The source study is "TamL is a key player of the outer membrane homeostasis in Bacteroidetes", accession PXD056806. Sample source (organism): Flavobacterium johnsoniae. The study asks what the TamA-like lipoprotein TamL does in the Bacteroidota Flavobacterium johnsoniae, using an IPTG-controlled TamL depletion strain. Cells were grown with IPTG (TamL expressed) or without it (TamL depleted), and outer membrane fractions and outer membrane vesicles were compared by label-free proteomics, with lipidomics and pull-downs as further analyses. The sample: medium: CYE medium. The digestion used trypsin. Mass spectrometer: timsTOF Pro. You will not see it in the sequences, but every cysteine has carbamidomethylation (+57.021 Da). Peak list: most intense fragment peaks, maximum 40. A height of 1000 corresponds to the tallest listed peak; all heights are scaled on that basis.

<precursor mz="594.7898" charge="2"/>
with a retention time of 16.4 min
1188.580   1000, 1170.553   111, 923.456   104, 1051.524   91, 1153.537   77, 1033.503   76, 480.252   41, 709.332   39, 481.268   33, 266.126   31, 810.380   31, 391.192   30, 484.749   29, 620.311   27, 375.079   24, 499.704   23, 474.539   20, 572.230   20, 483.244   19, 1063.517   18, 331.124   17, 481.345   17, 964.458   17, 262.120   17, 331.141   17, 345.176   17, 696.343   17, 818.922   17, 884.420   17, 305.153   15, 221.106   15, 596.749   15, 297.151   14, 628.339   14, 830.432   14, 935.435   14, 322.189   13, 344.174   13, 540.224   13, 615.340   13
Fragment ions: 1188.580 precursor, 923.456 y8, 1051.524 y9, 1033.503 y9-H2O, 709.332 b6, 266.126 b2, 810.380 y7, 331.124 int NTD, 696.343 y6, 322.189 y2
Top hit: HQLNTDASFR
P(correct): 99%
Also possible: n/a
Elemental formula: C50H77N17O17
Matched intensity: 66%
Bonds covered: 6 of 9
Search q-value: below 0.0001
From protein: Phenylalanine--tRNA ligase beta subunit (pheT, A0A1M5SIL1)
Observed mass: 1187.565 Da
Order not fixed by the main ion series: T5-D6, A7-S8, F9-R10